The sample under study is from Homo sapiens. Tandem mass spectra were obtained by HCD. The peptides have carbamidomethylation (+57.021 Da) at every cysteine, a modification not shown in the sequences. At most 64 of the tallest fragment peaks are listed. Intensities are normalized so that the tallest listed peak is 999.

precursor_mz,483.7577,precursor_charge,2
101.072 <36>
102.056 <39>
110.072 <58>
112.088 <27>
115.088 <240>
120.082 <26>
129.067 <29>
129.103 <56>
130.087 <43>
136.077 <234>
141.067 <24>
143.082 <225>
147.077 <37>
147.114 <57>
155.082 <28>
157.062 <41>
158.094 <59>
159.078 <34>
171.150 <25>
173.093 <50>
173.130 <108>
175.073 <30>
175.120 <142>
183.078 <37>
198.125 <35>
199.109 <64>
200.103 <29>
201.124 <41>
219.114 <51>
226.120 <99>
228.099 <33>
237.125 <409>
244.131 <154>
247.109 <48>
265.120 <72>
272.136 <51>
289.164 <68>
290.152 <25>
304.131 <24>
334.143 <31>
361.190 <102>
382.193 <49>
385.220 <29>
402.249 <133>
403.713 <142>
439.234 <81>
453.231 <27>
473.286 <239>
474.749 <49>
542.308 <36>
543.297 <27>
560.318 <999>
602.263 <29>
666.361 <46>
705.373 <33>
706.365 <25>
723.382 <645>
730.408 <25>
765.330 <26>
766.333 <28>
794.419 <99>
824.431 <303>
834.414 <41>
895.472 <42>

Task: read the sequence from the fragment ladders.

The neutral mass calculated from the precursor m/z 483.7577 and charge 2+ is 965.501 Da.

y ladder from the C-terminus, baseline water + proton = 19.018:
y1 175.120: +156.102 = R
y2 289.164: +114.044 = N
y3 402.249: +113.085 = L/I
y4 473.286: +71.037 = A
y5 560.318: +87.032 = S
y6 723.382: +163.064 = Y
y7 824.431: +101.049 = T
y8 895.472: +71.041 = A
Gap between the last y ion and the whole peptide (MH+): 71.04 = A

b series | from N-terminus | start H+ (1.007):
b2 143.082: +142.075 = possibly A + A
b3 244.131: +101.049 = T

The matched peptide reads AATYSALNR and has a calculated mass of 965.493 Da. These steps cannot tell L from I.

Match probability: 99%
Annotation:
y1 +R	175.120
y2 +N	289.164
y3 +L	402.249
y4 +A	473.286
y5 +S	560.318
y6 +Y	723.382
y7 +T	824.431
y8 +A	895.472
b2 +AA	143.082
b3 +T	244.131
y1-NH3	158.094
y2-NH3	272.136
y3-NH3	385.220
y5-H2O	542.308
y5-NH3	543.297
y6-H2O	705.373
y7-H2O(2+)	403.713
y8-H2O(2+)	439.234
b3-H2O	226.120
a2	115.088
prec-H2O(2+)	474.749
int(SA-H2O)	141.067
int(AT-H2O)	155.082
int(SA)	159.078
int(AT)	173.093
int(TY-CO)	237.125
int(TY-H2O)	247.109
int(TY)	265.120
Imm-R-NH3	112.088
Imm-Y	136.077